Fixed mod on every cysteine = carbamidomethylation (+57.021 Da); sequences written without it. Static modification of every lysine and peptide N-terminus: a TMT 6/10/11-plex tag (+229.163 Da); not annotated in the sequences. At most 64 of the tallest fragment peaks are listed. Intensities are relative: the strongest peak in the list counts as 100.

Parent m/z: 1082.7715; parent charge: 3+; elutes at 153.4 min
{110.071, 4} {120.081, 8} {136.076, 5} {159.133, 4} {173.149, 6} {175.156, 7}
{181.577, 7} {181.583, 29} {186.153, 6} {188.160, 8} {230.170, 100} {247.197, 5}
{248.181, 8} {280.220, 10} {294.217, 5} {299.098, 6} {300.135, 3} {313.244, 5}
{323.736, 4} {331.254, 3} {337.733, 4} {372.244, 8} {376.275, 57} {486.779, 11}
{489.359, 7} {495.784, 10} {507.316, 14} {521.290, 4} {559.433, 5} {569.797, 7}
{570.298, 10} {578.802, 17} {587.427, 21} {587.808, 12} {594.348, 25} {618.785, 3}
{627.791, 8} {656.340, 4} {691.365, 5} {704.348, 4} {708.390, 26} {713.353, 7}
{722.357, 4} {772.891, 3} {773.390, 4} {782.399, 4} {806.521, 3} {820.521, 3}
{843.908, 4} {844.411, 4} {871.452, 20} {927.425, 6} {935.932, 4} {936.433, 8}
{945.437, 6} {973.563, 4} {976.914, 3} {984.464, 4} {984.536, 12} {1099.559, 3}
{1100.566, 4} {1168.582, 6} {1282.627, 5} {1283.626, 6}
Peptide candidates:
- KSS(+79.97)NDS(+79.97)DAES(+79.97)FNS(+79.97)DLYNSMK, 0.85
- KS(+79.97)SNDS(+79.97)DAES(+79.97)FNS(+79.97)DLYNSMK, 0.10
Same sequence; the site is what is uncertain.
Chemical formula: C115[13C]12H203N28[15N]3O57P4S; Theoretical neutral mass: 3245.2924 Da; Precursor error: +0.1 ppm; Backbone bonds with an ion: 9 of 19; Source protein: Uncharacterized protein (PF3D7_1466800, Q8IKG9); Organism: Plasmodium falciparum; Measured neutral mass: 3245.293 Da; Order not fixed by the main ion series: S3-S13
Fragment assignments (first sequence): F immonium 120.081; Y immonium 136.076; tag ion 230.170; b1(2+) 294.217; b2(2+) 337.733; b3-H3PO4(2+) 372.244; y1 376.275; b5-H3PO4(2+) 486.779; y2 507.316; a1 559.433; b1 587.427; y3 594.348; b7-H3PO4(2+) 627.791; y4-NH3 691.365; y4 708.390; y5 871.452; y6 984.536; y7 1099.559; y7 iso1 1100.566; y8-H3PO4 1168.582; y9-H3PO4 1282.627; y9-H3PO4 iso1 1283.626

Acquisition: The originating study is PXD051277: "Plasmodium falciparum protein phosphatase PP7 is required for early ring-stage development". The sample is from Plasmodium falciparum 3D7. Sample details: strain: 3D7 DiCre PP7-HA:loxP; material: schizonts (saponin-lysed parasite pellet); medium: RPMI 1640 with Albumax II in human erythrocytes; extract: SMOAC phosphopeptide enrichment, basic reversed-phase fractionation; tmt channels: vehicle (DMSO) vs rapamycin-induced PP7 disruption, 5 each; fraction: fraction 4. Peptides were produced with trypsin as the protease. Instrument: Orbitrap Eclipse; fragmentation: HCD.